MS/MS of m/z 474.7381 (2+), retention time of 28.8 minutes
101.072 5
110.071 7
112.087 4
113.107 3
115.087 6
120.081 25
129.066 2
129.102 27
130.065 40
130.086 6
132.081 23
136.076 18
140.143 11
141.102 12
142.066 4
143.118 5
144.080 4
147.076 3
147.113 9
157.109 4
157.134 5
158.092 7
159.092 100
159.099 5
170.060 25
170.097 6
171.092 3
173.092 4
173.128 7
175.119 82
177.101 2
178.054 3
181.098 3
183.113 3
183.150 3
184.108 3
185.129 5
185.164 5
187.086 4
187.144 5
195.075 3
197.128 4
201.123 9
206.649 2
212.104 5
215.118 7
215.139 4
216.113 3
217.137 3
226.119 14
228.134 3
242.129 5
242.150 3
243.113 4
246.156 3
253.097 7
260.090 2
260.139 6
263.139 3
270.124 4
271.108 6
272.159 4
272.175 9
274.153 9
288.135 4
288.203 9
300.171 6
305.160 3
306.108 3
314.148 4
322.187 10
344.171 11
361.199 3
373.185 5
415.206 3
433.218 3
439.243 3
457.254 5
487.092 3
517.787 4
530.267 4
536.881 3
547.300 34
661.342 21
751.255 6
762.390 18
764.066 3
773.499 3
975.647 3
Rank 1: WTNPQFR
Estimated probability: 0.98
Calculated monoisotopic mass: 947.4613 Da; Mass error: +0.3 ppm; Share of listed intensity explained: 46%; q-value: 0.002
Ion assignments: y1 = 175.12; y2 = 322.19; y4 = 547.30; y4^2 = 274.15; y5 = 661.34; y6 = 762.39; b2 = 288.14; y1-H2O = 157.11; y1-NH3 = 158.09; y2-NH3 = 305.16; y3-NH3 = 433.22; y4-NH3 = 530.27; y6-NH3^2 = 373.19; b2-H2O = 270.12; a2 = 260.14; internal NP-CO = 184.11; internal NP = 212.10; internal PQ = 226.12; immonium Q = 101.07; immonium R-NH3 = 112.09; immonium F = 120.08; immonium W = 159.09

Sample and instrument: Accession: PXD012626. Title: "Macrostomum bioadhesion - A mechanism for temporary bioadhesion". Sample from Macrostomum lignano. The study identifies the proteins behind temporary adhesion in the flatworm Macrostomum lignano. Adhesive footprints from intact and tail-amputated worms, deglycosylated tail tissue, and lectin PNA pull-downs with blocked-lectin controls were analysed by LC-MS/MS after digestion with different proteases. Recorded for this sample: strain: DV1. The proteins were cleaved with trypsin. Instrument = Q Exactive; fragmentation = HCD.